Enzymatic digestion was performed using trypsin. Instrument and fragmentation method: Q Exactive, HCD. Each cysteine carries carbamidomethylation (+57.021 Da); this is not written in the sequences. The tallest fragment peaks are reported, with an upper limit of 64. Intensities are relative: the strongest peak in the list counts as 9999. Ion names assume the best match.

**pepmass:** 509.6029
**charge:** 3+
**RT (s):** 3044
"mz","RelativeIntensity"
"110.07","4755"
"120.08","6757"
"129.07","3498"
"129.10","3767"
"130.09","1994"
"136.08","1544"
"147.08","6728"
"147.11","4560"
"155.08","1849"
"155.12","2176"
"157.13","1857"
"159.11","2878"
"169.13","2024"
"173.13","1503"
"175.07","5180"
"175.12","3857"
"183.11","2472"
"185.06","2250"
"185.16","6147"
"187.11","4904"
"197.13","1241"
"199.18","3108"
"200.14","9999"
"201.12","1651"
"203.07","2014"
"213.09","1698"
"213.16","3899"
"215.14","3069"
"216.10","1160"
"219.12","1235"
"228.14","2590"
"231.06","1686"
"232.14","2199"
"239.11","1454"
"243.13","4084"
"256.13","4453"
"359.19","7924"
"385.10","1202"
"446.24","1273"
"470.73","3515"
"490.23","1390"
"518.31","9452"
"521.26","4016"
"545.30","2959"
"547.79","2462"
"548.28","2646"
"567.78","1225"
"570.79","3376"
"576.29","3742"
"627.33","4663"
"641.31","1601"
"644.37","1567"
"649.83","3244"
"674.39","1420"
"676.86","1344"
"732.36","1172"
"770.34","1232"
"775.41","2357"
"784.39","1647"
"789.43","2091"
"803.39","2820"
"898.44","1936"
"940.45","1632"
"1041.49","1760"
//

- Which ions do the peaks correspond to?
  147.11 (y1); 359.19 (y3); 490.23 (y4); 732.36 (y6); 803.39 (y7); 940.45 (y8); 470.73 (y8(2+)); 1041.49 (y9); 521.26 (y9(2+)); 570.79 (y10(2+)); 627.33 (y11(2+)); 676.86 (y12(2+)); 175.07 (b2); 129.10 (y1-H2O); 130.09 (y1-NH3); 256.13 (b3-H2O); 147.08 (a2); 110.07 (Imm-H)

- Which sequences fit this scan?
  1. SSVLVTHAELMPDK (99%)